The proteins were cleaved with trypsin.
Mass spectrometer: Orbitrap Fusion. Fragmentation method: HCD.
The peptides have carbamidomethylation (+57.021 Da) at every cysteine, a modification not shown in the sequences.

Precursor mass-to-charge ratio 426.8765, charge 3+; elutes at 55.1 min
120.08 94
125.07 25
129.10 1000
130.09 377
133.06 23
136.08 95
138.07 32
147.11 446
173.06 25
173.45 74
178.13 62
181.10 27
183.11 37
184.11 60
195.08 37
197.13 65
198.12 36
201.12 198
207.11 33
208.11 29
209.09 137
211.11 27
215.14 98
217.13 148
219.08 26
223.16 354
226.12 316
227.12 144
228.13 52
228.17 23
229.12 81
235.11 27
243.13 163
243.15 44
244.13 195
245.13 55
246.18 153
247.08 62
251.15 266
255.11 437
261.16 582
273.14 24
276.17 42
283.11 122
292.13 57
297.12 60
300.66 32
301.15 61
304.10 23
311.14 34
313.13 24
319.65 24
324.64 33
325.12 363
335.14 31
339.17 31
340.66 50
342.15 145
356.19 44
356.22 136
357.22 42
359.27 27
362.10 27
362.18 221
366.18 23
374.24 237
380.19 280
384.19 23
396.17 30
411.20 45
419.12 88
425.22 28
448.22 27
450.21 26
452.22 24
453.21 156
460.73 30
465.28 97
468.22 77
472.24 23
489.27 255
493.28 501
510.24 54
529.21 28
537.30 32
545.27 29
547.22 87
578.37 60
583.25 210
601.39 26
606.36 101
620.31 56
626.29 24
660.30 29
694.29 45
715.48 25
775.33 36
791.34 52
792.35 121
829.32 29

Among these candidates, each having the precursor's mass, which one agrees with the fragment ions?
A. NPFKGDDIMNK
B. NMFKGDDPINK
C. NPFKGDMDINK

C, namely NPFKGDMDINK. Tally of matched b and y ions: 5 for A, 3 for B and 7 for C.

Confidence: 99%
Fragment matches:
  147.11 y1
  261.16 y2
  374.24 y3
  489.27 y4
  620.31 y5
  792.35 y7
  460.73 y8²⁺
  129.10 y1-H2O
  130.09 y1-NH3
  243.15 y2-H2O
  244.13 y2-NH3
  357.22 y3-NH3
  472.24 y4-NH3
  775.33 y7-NH3
  452.22 y8-NH3²⁺
  195.08 b2-NH3
  342.15 b3-NH3
  184.11 a2
  301.15 internal-KGD
  304.10 internal-GDM
  362.10 internal-DMD
  419.12 internal-GDMD
  448.22 internal-FKGD
  545.27 internal-PFKGD
  120.08 immonium F